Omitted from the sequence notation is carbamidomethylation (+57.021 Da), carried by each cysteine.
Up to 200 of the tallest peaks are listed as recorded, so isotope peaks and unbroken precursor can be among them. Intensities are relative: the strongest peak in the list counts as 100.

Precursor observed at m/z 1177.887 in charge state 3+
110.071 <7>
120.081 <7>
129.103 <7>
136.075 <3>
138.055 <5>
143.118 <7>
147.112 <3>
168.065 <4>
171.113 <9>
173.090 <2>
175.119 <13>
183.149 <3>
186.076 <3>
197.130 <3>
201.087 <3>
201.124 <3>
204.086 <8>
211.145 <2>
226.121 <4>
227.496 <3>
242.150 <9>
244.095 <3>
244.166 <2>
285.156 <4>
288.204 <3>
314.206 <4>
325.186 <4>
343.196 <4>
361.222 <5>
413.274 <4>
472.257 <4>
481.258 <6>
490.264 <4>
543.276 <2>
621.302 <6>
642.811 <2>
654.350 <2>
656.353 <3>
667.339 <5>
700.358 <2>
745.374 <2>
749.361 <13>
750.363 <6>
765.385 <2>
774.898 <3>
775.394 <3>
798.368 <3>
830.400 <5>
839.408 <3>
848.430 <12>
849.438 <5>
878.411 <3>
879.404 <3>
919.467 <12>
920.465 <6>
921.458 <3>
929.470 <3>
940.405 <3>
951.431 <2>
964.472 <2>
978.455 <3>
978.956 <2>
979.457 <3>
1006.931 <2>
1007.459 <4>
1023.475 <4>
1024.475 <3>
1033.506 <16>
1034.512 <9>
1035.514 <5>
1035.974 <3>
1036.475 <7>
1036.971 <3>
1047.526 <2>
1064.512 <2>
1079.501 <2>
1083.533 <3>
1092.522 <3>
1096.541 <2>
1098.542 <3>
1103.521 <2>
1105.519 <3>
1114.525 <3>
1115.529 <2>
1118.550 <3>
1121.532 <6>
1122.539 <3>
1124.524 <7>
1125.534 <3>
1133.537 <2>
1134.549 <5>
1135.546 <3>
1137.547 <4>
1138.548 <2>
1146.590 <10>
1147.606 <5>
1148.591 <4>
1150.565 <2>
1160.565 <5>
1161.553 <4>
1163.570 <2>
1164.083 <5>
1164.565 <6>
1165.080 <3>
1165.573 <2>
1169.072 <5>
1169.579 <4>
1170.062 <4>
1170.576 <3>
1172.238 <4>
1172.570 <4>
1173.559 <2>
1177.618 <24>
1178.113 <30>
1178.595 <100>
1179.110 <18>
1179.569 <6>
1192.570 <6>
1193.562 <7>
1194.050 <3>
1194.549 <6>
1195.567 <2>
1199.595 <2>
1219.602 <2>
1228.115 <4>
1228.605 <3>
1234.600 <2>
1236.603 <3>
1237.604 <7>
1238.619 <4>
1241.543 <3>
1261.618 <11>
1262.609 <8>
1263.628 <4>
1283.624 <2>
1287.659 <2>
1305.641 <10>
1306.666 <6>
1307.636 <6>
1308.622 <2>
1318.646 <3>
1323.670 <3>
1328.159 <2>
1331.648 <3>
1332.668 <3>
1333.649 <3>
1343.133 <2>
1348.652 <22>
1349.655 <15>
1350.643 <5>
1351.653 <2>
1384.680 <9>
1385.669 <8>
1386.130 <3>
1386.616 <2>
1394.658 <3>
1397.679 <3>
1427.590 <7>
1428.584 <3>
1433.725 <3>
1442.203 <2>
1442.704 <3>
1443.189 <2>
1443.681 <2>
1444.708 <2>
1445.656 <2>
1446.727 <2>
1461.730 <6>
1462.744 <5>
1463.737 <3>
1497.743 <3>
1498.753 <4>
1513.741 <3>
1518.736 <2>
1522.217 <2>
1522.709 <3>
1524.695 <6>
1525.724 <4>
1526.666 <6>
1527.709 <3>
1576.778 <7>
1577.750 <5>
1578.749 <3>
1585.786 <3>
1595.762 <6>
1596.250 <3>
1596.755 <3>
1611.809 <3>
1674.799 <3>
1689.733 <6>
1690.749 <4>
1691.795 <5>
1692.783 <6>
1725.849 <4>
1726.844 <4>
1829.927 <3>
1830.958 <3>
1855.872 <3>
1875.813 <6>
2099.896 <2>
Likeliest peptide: GLATFCLDKDALKDEYDDLSDLNAVQMESVR - very strong, 99%
Modified residues: only the fixed ones | Theoretical neutral mass: 3530.6545 Da | Explained intensity: 36% | Backbone bonds with an ion: 24 of 30 | Protein: Membrane-associated progesterone receptor component 1 (PGRMC2, F6QJJ8) | Organism: Bos taurus | Precursor neutral mass: 3530.639 Da
Peak identities:
mz,ion
175.12,y1 +R
361.22,y3 +SV
621.30,y5 +ME
749.36,y6 +Q
848.43,y7 +V
919.47,y8 +A
1033.51,y9 +N
1146.59,y10 +L
1261.62,y11 +D
1348.65,y12 +S
1461.73,y13 +L
1576.78,y14 +D
1691.80,y15 +D
171.11,b2 +GL
242.15,b3 +A
343.20,b4 +T
490.26,b5 +F
878.41,b8 +CLD
1121.53,b10 +KD
1192.57,b11 +A
1305.64,b12 +L
1433.73,b13 +K
774.90,b14++ +D
839.41,b15++ +E
978.46,b17++ +YD
1035.97,b18++ +D
1092.52,b19++ +L
1193.56,b21++ +SD
1331.65,y12-NH3
1444.71,y13-NH3
1105.52,y19-NH3++
1161.55,y20-H2O++
1318.65,y23-H2O++
325.19,b4-H2O
472.26,b5-H2O
745.37,b7-H2O
1103.52,b10-H2O
1287.66,b12-H2O
830.40,b15-H2O++
143.12,a2
1164.57,a11
1172.24,p-NH3+++
173.09,internal-AT
201.12,internal-LS
285.16,internal-NAV
120.08,imm. F
136.08,imm. Y
750.36,y6 isotope
775.39,b14++ isotope
849.44,y7 isotope
920.47,y8 isotope
978.96,b17++ isotope
979.46,b17++ 2nd isotope
1034.51,y9 isotope
1035.51,y9 2nd isotope
1036.48,b18++ isotope
1036.97,b18++ 2nd isotope
1122.54,b10 isotope
1165.57,a11 isotope
1172.57,p-NH3+++ isotope
1349.66,y12 isotope
1462.74,y13 isotope
1463.74,y13 2nd isotope
Probable co-eluting peptide: SVNESLNNLFITEEDYQALR (2+, m/z 1178.08): y2 288.20, y6 765.39, y8 1023.48, b10 1118.55, y9 1124.52, y10 1237.60, y11 1384.68, y13 1611.81, y14 1725.85

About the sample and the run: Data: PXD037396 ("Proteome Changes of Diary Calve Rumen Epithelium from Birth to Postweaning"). Sample organism: Bos taurus. The sample: strain: Holstein; material: rumen epithelium. Protease for the digest: trypsin. Spectra were acquired by HCD fragmentation; the instrument was Q Exactive HF.